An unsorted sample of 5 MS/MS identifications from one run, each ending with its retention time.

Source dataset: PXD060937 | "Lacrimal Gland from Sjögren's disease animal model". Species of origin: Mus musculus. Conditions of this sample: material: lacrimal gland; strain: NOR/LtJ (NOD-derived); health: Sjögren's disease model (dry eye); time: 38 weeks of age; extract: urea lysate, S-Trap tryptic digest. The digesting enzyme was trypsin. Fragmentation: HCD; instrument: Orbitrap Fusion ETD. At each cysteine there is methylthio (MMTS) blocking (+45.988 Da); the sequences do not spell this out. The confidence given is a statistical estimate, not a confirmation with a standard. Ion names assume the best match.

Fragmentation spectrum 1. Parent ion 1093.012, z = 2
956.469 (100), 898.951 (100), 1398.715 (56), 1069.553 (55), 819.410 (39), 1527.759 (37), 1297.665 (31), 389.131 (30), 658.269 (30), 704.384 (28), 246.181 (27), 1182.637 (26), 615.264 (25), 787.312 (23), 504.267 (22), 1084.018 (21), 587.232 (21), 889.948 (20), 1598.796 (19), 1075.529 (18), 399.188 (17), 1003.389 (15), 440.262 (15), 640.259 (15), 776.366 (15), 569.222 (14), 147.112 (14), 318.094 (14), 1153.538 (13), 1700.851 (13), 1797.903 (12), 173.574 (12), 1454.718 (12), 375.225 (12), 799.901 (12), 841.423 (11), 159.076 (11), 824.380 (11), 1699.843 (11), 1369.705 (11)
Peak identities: 147.112 [y1 +K] | 246.181 [y2 +V] | 375.225 [y3 +E] | 504.267 [y4 +E] | 704.384 [y6 +TV] | 819.410 [y7 +D] | 956.469 [y8 +H] | 1069.553 [y9 +I] | 1182.637 [y10 +I] | 1297.665 [y11 +D] | 1398.715 [y12 +T] | 1527.759 [y13 +E] | 1598.796 [y14 +A] | 799.901 [y14++] | 1699.843 [y15 +T] | 898.951 [y16++ +P] | 159.076 [b2 +AS] | 389.131 [b4 +DD] | 587.232 [b6 +PT] | 658.269 [b7 +A] | 787.312 [b8 +E] | 1003.389 [b10 +TD] | 841.423 [y15-H2O++] | 889.948 [y16-H2O++] | 569.222 [b6-H2O] | 640.259 [b7-H2O] | 318.094 [int. SDD] | 399.188 [int. PTAE] | 615.264 [int. PTAETD] | 1700.851 [y15 M+1]
Putative peptide: ASDDPTAETDIIHDTVEEVK
Match probability: 99%
Recorded at 63.4 min

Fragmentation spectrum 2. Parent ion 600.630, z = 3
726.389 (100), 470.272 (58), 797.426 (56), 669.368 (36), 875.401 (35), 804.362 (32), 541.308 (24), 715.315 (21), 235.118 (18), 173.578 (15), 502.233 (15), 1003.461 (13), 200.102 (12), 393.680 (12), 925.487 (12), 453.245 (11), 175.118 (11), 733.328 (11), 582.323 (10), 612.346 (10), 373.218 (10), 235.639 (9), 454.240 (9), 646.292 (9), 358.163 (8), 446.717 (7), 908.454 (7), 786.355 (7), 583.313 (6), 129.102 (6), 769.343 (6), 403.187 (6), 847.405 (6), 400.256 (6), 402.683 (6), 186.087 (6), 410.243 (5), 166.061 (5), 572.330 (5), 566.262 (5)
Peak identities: 175.118 [y1 +R] | 373.218 [y3 +PT] | 470.272 [y4 +P] | 235.639 [y4++] | 541.308 [y5 +A] | 612.346 [y6 +A] | 669.368 [y7 +G] | 726.389 [y8 +G] | 797.426 [y9 +A] | 925.487 [y10 +Q] | 235.118 [b2 +PH] | 646.292 [b7] | 733.328 [b8 +S] | 804.362 [b9 +A] | 402.683 [b9++] | 875.401 [b10 +A] | 1003.461 [b11 +Q] | 502.233 [b11++] | 566.262 [b13++ +AG] | 453.245 [y4-NH3] | 908.454 [y10-NH3] | 454.240 [y10-H2O++] | 715.315 [b8-H2O] | 358.163 [b8-H2O++] | 786.355 [b9-H2O] | 393.680 [b9-H2O++] | 847.405 [a10] | 186.087 [int. AGG] | 200.102 [int. AQ]
Putative peptide: PHPGEGASAAQAGGAAPPTR
Match probability: 99%
Recorded at 23.9 min

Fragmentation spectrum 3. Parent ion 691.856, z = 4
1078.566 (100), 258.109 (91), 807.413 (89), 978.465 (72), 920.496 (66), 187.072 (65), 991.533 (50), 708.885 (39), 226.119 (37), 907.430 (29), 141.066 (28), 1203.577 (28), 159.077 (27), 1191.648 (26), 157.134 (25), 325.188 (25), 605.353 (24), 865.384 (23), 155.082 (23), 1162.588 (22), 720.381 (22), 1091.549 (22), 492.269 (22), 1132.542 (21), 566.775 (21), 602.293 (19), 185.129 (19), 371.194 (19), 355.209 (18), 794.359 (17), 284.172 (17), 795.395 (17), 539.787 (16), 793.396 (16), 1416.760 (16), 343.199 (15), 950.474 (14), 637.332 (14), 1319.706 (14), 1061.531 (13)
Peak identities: 284.172 [y2 +HK] | 355.209 [y3 +A] | 492.269 [y4 +H] | 605.353 [y5 +L] | 720.381 [y6 +D] | 807.413 [y7 +S] | 920.496 [y8 +L] | 991.533 [y9 +A] | 1078.566 [y10 +S] | 539.787 [y10++] | 1191.648 [y11 +L] | 1319.706 [y13 +GA] | 1416.760 [y14 +P] | 708.885 [y14++] | 187.072 [b2 +AD] | 258.109 [b3 +A] | 371.194 [b4 +L] | 1061.531 [y10-NH3] | 159.077 [a2] | 343.199 [a4] | 155.082 [int. PG] | 157.134 [int. AL-CO] | 185.129 [int. AL] | 226.119 [int. PGA]
Putative peptide: ADALANAAGHLDDLPGALSALSDLHAHK
Match probability: 99%
Recorded at 77.1 min

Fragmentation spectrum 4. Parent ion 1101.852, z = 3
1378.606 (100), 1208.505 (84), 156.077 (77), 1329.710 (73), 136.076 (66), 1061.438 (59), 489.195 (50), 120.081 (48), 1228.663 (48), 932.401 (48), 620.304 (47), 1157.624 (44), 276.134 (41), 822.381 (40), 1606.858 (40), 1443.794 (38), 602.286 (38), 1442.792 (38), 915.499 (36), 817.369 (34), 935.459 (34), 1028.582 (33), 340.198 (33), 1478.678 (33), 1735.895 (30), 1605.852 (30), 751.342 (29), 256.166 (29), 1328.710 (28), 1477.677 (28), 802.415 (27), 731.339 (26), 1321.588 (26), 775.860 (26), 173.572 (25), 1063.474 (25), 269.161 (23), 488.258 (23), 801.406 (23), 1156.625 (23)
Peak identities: 156.077 [y1 +H] | 269.161 [y2 +I] | 340.198 [y3 +A] | 489.195 [y4 +C] | 817.369 [y7 +TNL] | 932.401 [y8 +D] | 1061.438 [y9 +E] | 1208.505 [y10 +F] | 1321.588 [y11 +L] | 1378.606 [y12 +G] | 1477.677 [y13 +V] | 276.134 [b2 +FQ] | 620.304 [b6] | 751.342 [b7 +M] | 822.381 [b8 +A] | 935.459 [b9 +L] | 120.081 [immonium F] | 136.076 [immonium Y] | 1478.678 [y13 M+1]
Putative peptide: FQSSAVMALQEASEAYLVGLFEDTNLCAIH
Match probability: 99%
Recorded at 127.7 min

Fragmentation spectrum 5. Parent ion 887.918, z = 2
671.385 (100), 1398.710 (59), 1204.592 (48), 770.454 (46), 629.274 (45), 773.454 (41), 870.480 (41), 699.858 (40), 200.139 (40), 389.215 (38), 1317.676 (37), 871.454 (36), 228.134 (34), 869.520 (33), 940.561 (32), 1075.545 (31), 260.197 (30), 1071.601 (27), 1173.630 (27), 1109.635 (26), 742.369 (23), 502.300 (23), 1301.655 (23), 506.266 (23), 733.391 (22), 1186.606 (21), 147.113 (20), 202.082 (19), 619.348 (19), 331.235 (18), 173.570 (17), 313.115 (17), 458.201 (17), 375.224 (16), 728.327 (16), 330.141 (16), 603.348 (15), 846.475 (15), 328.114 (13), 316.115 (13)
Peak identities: 671.385 [y6] | 770.454 [y7 +V] | 869.520 [y8 +V] | 940.561 [y9 +A] | 1071.601 [y10 +M] | 1301.655 [y12 +N[Deamidated]D] | 1398.710 [y13 +P] | 699.858 [y13++] | 228.134 [b2 +NI] | 200.139 [a2] | 328.114 [int. PN[Deamidated]D]
Putative peptide: NICPN[Deamidated]DMAVVPITANR
Match probability: 98%
Recorded at 70.0 min